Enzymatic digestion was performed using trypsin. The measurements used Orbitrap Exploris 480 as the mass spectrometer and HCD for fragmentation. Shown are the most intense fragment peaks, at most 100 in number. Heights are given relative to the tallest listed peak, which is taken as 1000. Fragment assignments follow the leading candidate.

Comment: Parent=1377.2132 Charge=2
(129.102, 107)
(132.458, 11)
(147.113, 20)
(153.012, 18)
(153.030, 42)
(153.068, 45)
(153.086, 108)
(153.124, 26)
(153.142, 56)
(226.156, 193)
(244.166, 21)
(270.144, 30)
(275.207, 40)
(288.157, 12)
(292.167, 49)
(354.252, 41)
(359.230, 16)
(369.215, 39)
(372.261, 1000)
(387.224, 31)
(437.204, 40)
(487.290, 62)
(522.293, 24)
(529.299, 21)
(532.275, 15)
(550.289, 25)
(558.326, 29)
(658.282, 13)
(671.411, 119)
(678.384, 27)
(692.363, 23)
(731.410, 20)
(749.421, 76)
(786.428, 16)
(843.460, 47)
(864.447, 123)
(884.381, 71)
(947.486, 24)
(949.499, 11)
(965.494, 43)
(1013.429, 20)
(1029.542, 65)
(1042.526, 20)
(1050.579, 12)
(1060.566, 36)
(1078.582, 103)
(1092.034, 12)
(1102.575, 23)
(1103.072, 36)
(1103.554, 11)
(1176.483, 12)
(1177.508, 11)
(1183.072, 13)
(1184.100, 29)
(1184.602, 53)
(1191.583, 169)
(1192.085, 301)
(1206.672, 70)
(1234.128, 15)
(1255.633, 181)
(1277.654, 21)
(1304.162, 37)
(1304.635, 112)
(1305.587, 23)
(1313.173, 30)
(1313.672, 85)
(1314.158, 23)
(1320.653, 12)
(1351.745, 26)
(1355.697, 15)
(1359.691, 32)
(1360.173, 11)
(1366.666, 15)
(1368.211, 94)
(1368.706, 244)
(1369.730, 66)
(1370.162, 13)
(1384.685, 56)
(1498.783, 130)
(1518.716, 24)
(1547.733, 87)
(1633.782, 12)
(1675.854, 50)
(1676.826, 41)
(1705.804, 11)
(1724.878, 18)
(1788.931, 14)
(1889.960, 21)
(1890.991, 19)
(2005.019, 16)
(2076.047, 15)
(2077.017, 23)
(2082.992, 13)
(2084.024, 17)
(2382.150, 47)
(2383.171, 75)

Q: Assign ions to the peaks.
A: y1 (147.113), y2 (275.207), y3 (372.261), y4 (487.290), y5 (558.326), y6 (671.411), y7 (786.428), y8 (843.460), y9 (1029.542), y11 (1255.633), y12 (1384.685), y13 (1547.733), y14 (1675.854), y15 (1788.931), y16 (1889.960), y17 (2005.019), y18 (2076.047), y19++ (1102.575), y20++ (1184.100), y23++ (1320.653), b3 (288.157), b4 (387.224), b5 (550.289), b6 (678.384), b7 (749.421), b8 (864.447), b9 (965.494), b10 (1078.582), b11 (1206.672), b12 (1369.730), b13 (1498.783), b15 (1724.878), b18 (2082.992), b21 (2382.150), b21++ (1191.583), b23++ (1304.162), y1-H2O (129.102), y3-H2O (354.252), y12-H2O (1366.666), b3-H2O (270.144), b4-H2O (369.215), b5-H2O (532.275), b7-H2O (731.410), b9-H2O (947.486), b10-H2O (1060.566), b12-H2O (1351.745), b21-NH3++ (1183.072), a4 (359.230), a5 (522.293), a10 (1050.579), parent-H2O++ (1368.211), parent-NH3++ (1368.706), internal-PK (226.156), internal-YK (292.167), internal-SSVY (437.204), y19++ M+1 (1103.072), y20++ M+1 (1184.602), b21++ M+1 (1192.085), b21 M+1 (2383.171)

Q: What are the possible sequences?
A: ISSVYKADTIKYEPEWGDLADPKK [very high, 99%]

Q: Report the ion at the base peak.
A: Peak at m/z 372.261, assigned y3: the last 3 residues (PKK), charge 1+.

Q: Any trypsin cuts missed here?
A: The enzyme failed to cut after K6, K11 and K23, giving a count of 3.